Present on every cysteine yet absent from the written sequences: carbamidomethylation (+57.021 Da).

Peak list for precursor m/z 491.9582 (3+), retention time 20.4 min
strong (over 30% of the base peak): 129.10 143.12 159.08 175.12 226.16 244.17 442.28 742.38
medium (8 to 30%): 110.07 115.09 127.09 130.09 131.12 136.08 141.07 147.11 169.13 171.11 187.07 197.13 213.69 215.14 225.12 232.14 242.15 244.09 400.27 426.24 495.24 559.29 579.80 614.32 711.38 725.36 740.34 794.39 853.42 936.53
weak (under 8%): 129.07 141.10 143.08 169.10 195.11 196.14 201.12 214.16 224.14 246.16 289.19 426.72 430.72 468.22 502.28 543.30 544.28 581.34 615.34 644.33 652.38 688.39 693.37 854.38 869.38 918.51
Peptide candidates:
- VAAAPKPKPAPAMPK: 0.99
Mass error: -0.7 ppm
Matched intensity: 36%
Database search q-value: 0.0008
Protein: Microtubule-associated protein futsch (DPMN_103399, A0A9D4H9P8)
Protein's organism: Dreissena polymorpha
Measured neutral mass: 1472.853 Da
Peak annotations:
129.10: y1-H2O
130.09: y1-NH3
143.12: a2
147.11: y1
171.11: b2
214.16: a3
224.14: b3-H2O
226.16: y2-H2O
242.15: b3
244.17: y2
468.22: int PAPAM
543.30: y5
581.34: y11++
614.32: y6
652.38: y13++
711.38: y7
936.53: y9

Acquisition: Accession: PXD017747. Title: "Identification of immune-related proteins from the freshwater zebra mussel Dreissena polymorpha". The sample under study is from Dreissena polymorpha. Proteolysis: trypsin. Instrument: Q Exactive HF.